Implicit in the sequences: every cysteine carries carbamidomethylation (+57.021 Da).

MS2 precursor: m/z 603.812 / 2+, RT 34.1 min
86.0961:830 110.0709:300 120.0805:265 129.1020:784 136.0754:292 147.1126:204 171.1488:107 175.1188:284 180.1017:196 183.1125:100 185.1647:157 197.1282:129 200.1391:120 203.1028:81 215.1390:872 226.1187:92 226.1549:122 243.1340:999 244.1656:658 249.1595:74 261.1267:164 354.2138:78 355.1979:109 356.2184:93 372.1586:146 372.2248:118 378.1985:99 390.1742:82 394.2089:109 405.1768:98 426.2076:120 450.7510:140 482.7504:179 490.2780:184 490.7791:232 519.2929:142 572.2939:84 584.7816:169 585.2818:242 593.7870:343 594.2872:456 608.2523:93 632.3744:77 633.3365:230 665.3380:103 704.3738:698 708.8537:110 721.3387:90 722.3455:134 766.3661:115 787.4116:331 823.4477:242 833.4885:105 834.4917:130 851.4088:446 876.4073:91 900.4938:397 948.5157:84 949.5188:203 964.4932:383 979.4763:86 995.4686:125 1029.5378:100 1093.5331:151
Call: IEIM[Oxidation]ANFQPK
Confidence in the match: 0.99
Mods: oxidation on M4
Molecular formula: C54H87N13O16S
Theoretical neutral mass: 1205.6114 Da
Explained intensity: 60%
Backbone bonds with an ion: 9 of 9
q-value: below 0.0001
Protein: Glucose-6-phosphate isomerase (pgi, A0A2G9IE43)
Position in protein: 267-276
Taxon: Prevotella intermedia
Precursor neutral mass: 1205.609 Da
Order not fixed by the main ion series: none
Fragment ions:
- y1, 147.1126
- y2, 244.1656
- y3, 372.2248
- y4, 519.2929
- y5, 633.3365
- y6, 704.3738
- y7, 851.4088
- y7^2+, 426.2076
- y8, 964.4932
- y8^2+, 482.7504
- y9, 1093.5331
- b2, 243.1340
- b3, 356.2184
- y1-H2O, 129.1020
- y2-H2O, 226.1549
- y3-H2O, 354.2138
- y3-NH3, 355.1979
- y7-CH4SO, 787.4116
- y7-CH4SO^2+, 394.2089
- y8-CH4SO, 900.4938
- y8-CH4SO^2+, 450.7510
- y9-CH4SO, 1029.5378
- a2, 215.1390
- internal-QP, 226.1187
- internal-IM[Oxidation], 261.1267
- imm. L/I, 86.0961
- imm. F, 120.0805

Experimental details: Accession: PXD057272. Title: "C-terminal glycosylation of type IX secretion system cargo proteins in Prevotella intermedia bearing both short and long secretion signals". The sample under study is from Prevotella intermedia ATCC 25611 = DSM 20706. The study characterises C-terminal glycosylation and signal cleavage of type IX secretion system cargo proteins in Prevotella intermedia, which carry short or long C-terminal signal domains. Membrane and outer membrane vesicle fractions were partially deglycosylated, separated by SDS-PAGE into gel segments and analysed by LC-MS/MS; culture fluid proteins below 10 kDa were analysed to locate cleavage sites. Recorded for this sample: strain: ATCC 25611; medium: brain-heart infusion and tryptic soy broth with hemin, vitamin K and cysteine; time: 24 h growth. The proteins were cleaved with trypsin. The mass spectrometer used for acquisition was Orbitrap Fusion Lumos.